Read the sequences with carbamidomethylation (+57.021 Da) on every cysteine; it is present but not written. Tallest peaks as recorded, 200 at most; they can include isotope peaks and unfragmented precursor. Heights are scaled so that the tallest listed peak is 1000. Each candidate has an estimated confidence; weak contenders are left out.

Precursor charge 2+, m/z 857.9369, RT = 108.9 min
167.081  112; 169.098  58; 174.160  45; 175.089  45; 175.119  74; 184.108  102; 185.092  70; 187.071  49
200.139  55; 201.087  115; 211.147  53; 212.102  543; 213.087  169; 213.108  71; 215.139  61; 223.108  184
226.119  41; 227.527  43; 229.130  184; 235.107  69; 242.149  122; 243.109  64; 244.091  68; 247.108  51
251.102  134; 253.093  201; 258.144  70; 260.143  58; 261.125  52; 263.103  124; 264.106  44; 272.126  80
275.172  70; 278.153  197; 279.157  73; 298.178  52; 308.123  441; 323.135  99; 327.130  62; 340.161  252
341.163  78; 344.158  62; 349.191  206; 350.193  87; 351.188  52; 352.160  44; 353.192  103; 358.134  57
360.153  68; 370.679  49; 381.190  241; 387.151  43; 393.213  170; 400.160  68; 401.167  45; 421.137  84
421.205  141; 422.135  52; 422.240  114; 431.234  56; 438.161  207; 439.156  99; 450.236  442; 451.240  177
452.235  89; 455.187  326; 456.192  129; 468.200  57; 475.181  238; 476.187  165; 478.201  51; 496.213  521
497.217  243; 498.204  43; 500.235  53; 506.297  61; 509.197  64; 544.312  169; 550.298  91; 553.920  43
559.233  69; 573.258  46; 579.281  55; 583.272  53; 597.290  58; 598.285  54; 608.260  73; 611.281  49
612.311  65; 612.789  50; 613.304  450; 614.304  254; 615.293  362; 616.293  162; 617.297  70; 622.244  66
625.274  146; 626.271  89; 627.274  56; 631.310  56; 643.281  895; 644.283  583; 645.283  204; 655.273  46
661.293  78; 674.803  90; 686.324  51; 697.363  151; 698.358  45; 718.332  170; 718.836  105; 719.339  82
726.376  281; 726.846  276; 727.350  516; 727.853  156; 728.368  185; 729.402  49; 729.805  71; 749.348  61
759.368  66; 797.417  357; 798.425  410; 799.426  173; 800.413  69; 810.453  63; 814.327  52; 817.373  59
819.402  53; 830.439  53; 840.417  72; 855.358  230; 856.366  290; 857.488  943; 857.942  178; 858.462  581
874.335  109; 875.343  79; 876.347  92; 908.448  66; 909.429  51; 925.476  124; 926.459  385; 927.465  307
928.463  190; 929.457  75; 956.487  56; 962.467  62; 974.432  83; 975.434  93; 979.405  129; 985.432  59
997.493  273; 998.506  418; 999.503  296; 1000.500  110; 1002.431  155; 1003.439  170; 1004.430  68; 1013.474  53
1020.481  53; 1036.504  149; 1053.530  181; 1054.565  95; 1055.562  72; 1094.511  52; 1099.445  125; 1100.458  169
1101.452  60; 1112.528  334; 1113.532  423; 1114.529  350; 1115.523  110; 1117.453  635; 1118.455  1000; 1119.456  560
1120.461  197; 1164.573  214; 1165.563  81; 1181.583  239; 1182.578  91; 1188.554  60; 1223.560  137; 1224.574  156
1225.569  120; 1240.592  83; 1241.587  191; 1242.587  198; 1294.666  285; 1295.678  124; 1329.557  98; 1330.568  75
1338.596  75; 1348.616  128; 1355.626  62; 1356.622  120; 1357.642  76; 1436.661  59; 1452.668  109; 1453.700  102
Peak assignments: 223.11 [a2], 251.10 [b2], 258.14 [y2-NH3], 275.17 [y2], 308.12 [b3], 393.21 [a4], 421.21 [b4], 422.24 [y3], 550.30 [y4], 697.36 [y5], 810.45 [y6], 857.94 [parent²⁺], 908.45 [y7-NH3], 925.48 [y7], 1036.50 [y8-NH3], 1053.53 [y8], 1164.57 [y9-NH3], 1181.58 [y9], 1182.58 [y9 13C], 1294.67 [y10], 1295.68 [y10 13C]
Proposed sequence: SYGILQQDIFQFQK, probability 90%
PTMs: none
Calculated monoisotopic mass: 1713.8726 Da
Matched intensity: 11%
Backbone bonds with an ion: 11 of 13
Precursor neutral mass: 1713.859 Da
Residues the ladder does not order: S1-Y2, Q13-K14
Further peaks fit a co-eluting peptide: GSVHDFPDFDPNQDAEALYTAMK, charge 3, m/z 856.71; its peaks: 278.15 [y2], 349.19 [y3], 381.19 [b4], 450.24 [y4], 496.21 [b5], 613.30 [y5], 643.28 [b6], 797.42 [y7], 855.36 [b8], 926.46 [y8], 997.49 [y9], 1002.43 [b9], 1112.53 [y10], 1117.45 [b10], 1240.59 [y11]

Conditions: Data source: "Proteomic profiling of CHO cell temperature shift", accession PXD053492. The biological material was derived from Cricetulus griseus. Sample details: strain: CHO-K1 (monoclonal antibody producing); material: cells; medium: SFM-II; treatment: temperature shift to 31 °C. Digested with trypsin. Fragmentation by HCD; spectra measured on Orbitrap Eclipse.